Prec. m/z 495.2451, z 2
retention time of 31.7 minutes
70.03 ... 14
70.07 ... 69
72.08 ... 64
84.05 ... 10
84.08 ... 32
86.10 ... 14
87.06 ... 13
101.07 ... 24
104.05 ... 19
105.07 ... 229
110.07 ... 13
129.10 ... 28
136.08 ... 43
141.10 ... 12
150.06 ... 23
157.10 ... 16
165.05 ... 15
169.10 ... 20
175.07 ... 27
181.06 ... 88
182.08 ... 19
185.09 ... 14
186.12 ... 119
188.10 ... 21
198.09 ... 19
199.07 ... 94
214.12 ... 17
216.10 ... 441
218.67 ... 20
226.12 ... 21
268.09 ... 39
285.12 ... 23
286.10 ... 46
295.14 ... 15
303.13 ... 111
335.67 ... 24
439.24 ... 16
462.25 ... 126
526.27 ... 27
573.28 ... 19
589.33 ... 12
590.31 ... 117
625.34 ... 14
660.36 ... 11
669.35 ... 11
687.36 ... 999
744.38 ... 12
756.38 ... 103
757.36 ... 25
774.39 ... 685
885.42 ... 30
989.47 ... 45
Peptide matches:
* SQSPQGRVM | very high
Calculated mass: 988.4760 Da | Share of listed intensity explained: 78% | Residues whose order the peaks leave open: S1-Q2, G6-V8
Matched peaks:
70.03 ... 14 [?]
70.07 ... 69 [immonium P]
72.08 ... 64 [immonium V]
84.05 ... 10 [immonium Q-NH3]
84.08 ... 32 [?]
86.10 ... 14 [?]
87.06 ... 13 [?]
101.07 ... 24 [immonium Q]
104.05 ... 19 [immonium M]
105.07 ... 229 [?]
110.07 ... 13 [?]
129.10 ... 28 [?]
136.08 ... 43 [?]
141.10 ... 12 [?]
150.06 ... 23 [y1]
157.10 ... 16 [int. SP-CO]
165.05 ... 15 [?]
169.10 ... 20 [?]
175.07 ... 27 [?]
181.06 ... 88 [?]
182.08 ... 19 [?]
185.09 ... 14 [int. SP]
186.12 ... 119 [?]
188.10 ... 21 [a2]
198.09 ... 19 [b2-H2O]
199.07 ... 94 [b2-NH3]
214.12 ... 17 [?]
216.10 ... 441 [b2]
218.67 ... 20 [?]
226.12 ... 21 [int. PQ]
268.09 ... 39 [?]
285.12 ... 23 [b3-H2O]
286.10 ... 46 [b3-NH3]
295.14 ... 15 [?]
303.13 ... 111 [b3]
335.67 ... 24 [y6-NH3++]
439.24 ... 16 [int. PQGR]
462.25 ... 126 [y4]
526.27 ... 27 [?]
573.28 ... 19 [y5-NH3]
589.33 ... 12 [?]
590.31 ... 117 [y5]
625.34 ... 14 [?]
660.36 ... 11 [?]
669.35 ... 11 [?]
687.36 ... 999 [y6]
744.38 ... 12 [?]
756.38 ... 103 [y7-H2O]
757.36 ... 25 [y7-NH3]
774.39 ... 685 [y7]
885.42 ... 30 [y8-NH3]
989.47 ... 45 [?]

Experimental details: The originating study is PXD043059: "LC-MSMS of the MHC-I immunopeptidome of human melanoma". Species of origin: Homo sapiens. Sample details: extract: MHC class I immunoprecipitated peptides. Was there a digestion step? No, the peptides were measured without protease treatment. These spectra were measured on orbitrap.